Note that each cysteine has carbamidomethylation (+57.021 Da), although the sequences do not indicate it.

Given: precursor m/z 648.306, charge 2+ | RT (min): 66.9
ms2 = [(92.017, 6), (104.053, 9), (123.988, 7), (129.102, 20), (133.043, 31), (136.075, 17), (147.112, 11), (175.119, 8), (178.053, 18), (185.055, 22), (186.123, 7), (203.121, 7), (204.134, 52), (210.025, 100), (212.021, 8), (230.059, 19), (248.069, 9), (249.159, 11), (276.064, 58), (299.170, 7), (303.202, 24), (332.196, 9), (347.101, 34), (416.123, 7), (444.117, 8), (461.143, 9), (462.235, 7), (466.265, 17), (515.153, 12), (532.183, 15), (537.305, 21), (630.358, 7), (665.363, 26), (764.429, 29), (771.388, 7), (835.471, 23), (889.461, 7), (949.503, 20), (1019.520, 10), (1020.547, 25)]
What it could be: {"CDANAVQAYVGK": "secure, 99%"}
PTMs: only the fixed ones | Matched intensity: 65% | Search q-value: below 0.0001 | From protein: Peptidase inhibitor I78 family protein (PA1969, Q9I2D5) | Protein positions: 66-77 | Organism: Pseudomonas aeruginosa | Stretches of unproven order: C1-D2
Assigned peaks:
mz,ion
147.112,y1
204.134,y2
303.202,y3
466.265,y4
537.305,y5
665.363,y6
764.429,y7
835.471,y8
949.503,y9
1020.547,y10
276.064,b2
347.101,b3
461.143,b4
532.183,b5
129.102,y1-H2O
186.123,y2-H2O
444.117,b4-NH3
515.153,b5-NH3
133.043,a1
248.069,a2
299.170,internal AVQ
462.235,internal VQAY
136.075,Imm-Y

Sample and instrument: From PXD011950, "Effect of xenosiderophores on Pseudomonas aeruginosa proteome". The sample analysed here came from Pseudomonas aeruginosa PAO1. Sample conditions: strain: PAO1; material: cell lysate; medium: iron-starvation medium. The sample was digested using trypsin. Instrument = Q Exactive.